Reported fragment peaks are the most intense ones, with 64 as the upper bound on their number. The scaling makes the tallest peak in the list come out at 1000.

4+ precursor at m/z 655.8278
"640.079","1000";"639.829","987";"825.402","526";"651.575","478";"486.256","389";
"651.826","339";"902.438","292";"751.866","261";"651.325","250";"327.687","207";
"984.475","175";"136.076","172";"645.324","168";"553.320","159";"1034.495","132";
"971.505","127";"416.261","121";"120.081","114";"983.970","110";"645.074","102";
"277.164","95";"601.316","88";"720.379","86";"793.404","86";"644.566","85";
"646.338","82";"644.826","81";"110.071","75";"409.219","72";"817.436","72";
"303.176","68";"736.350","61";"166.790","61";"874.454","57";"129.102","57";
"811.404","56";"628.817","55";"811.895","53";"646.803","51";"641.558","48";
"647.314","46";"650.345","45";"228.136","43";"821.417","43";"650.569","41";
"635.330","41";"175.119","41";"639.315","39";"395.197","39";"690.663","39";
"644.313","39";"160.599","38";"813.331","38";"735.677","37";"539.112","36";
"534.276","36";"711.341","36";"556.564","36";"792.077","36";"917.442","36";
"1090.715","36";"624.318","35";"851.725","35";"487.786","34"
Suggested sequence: TM[Oxidation]VDRAEAERDVLFPGYTHLQR
Confidence: probable
Chemical formula: C113H178N34O36S
Explained intensity: 76%
Protein match: Argininosuccinate lyase (ASL, P04424)
Taxon: Homo sapiens
Observed mass: 2619.282 Da
Residues the ladder does not order: T1-E7, A8-L13
Peak labels:
ion	m/z
y1	175.119
y2	303.176
y3	416.261
y4	553.320
y4^2	277.164
y5^2	327.687
y6	817.436
y6^2	409.219
y7	874.454
y8	971.505
y8^2	486.256
y15^3	601.316
b13^2	751.866
b14^2	825.402
b16^2	902.438
b17^2	983.970
b18^2	1034.495
precursor-64^4	639.829
precursor-18^4	651.325
precursor-17^4	651.575
immonium H	110.071
immonium F	120.081
immonium Y	136.076
precursor-64^4+i	640.079
precursor-17^4+i	651.826
b17^2+i	984.475

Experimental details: The biological source of the sample is Homo sapiens. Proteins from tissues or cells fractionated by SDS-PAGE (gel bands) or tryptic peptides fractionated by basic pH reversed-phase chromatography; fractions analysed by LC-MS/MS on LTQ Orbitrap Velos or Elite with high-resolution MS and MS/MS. Proteins were cut into peptides with trypsin. Fragmentation method: HCD.